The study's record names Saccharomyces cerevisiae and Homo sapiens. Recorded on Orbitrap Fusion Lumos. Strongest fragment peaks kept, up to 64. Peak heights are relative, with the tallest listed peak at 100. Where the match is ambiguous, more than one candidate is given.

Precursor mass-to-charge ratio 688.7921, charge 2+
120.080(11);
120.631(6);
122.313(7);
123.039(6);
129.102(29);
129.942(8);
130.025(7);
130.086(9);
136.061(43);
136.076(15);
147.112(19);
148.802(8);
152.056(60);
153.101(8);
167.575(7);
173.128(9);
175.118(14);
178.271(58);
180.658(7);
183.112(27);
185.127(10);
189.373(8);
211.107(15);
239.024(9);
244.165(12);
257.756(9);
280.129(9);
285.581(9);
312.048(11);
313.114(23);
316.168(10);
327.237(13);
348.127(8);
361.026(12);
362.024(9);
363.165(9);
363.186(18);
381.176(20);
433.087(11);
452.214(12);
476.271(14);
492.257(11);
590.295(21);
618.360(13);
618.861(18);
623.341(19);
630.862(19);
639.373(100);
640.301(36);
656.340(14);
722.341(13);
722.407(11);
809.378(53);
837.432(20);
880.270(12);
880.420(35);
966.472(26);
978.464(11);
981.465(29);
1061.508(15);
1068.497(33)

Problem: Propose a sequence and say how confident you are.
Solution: [Acetyl]-S[Phospho]VSTASTEMSVR
Probability: 0.95
Close rivals: none found

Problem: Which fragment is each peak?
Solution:
y1	175.118
y4	492.257
y6	722.341
y7	809.378
y8	880.420
y9	981.465
y10	1068.497
b2-H3PO4	211.107

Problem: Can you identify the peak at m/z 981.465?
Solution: The peak at m/z 981.465 is assigned to y9, which represents the last 9 residues (TASTEMSVR), charge 1+.

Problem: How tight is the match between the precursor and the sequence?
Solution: Referenced to the computed m/z of 688.7918, the error is +0.4 ppm.

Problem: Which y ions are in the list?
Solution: y1, y4, y6, y7, y8, y9 and y10.